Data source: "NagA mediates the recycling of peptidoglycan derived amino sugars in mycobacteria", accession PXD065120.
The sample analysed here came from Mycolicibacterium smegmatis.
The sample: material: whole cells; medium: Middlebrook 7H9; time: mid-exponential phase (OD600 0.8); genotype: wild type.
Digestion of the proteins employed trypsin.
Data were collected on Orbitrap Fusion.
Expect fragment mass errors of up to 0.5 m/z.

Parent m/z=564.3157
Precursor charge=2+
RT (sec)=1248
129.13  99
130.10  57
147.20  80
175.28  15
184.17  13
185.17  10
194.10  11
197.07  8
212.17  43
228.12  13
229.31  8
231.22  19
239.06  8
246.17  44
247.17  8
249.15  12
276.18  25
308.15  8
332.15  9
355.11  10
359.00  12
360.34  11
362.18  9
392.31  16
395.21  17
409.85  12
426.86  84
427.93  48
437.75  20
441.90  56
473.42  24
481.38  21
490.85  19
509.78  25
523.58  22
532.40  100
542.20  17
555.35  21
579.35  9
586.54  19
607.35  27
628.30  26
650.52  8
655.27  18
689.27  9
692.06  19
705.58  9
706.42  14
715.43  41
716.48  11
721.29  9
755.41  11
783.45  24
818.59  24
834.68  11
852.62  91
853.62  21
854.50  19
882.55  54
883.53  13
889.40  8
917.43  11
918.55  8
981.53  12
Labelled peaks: y1-H2O+ (129.13), y1+ (147.20), y2+ (246.17), b2+ (276.18), b3-H2O+ (395.21), y8++ (426.86), b8++ (441.90), y5+ (473.42), y9++ (490.85), b4+ (542.20), precursor-H2O++ (555.35), y6+ (586.54), y7+ (715.43), y7+ M+1 (716.48), a7+ (755.41), b7+ (783.45), y8+ (852.62), y8+ M+1 (853.62), b8+ (882.55), b8+ M+1 (883.53), b9+ (981.53)
Proposed peptide: M[Oxidation]KHEIAGVVK [99%]
Mods: oxidation on M1 | Elemental formula: C49H86N14O14S | Error: -0.0 ppm | Intensity explained: 50% | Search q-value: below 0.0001 | Protein: 5-methyltetrahydropteroyltriglutamate--homocysteine methyltransferase (metE, A0R6Q9) | Observed mass: 1126.617 Da